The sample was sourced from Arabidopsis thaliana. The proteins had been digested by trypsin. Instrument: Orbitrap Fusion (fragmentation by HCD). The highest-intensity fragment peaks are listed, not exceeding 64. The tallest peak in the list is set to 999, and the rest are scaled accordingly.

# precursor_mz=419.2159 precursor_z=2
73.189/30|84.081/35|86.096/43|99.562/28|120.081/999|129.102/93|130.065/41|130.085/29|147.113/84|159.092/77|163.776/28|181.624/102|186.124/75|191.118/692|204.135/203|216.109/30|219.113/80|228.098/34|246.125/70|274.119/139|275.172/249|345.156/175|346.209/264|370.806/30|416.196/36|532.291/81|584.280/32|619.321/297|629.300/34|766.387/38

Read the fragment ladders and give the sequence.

The precursor's neutral mass is 836.417 Da, given m/z 419.2159 and charge 2+.

Here is the y series, read from the C-terminus and starting from water plus a proton (19.018):
y1 147.113: +128.095 = K
y2 204.135: +57.022 = G
y3 275.172: +71.037 = A
y4 346.209: +71.037 = A
y5 532.291: +186.082 = W
y6 619.321: +87.030 = S
y7 766.387: +147.066 = F
Going from the last y ion to the whole peptide (MH+): 71.04 = A

This spectrum was matched to AFSWAAGK, which has a computed mass of 836.418 Da.

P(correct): 99%
Fragment annotation:
| m/z | ion |
|---|---|
| 84.081 | K-NH3 immonium |
| 120.081 | F immonium |
| 129.102 | y1-H2O |
| 130.085 | y1-NH3 |
| 147.113 | y1 |
| 159.092 | W immonium |
| 186.124 | y2-H2O |
| 191.118 | a2 |
| 204.135 | y2 |
| 219.113 | b2 |
| 246.125 | internal SW-CO |
| 274.119 | internal SW |
| 275.172 | y3 |
| 345.156 | internal SWA |
| 346.209 | y4 |
| 416.196 | internal SWAA |
| 532.291 | y5 |
| 619.321 | y6 |
| 766.387 | y7 |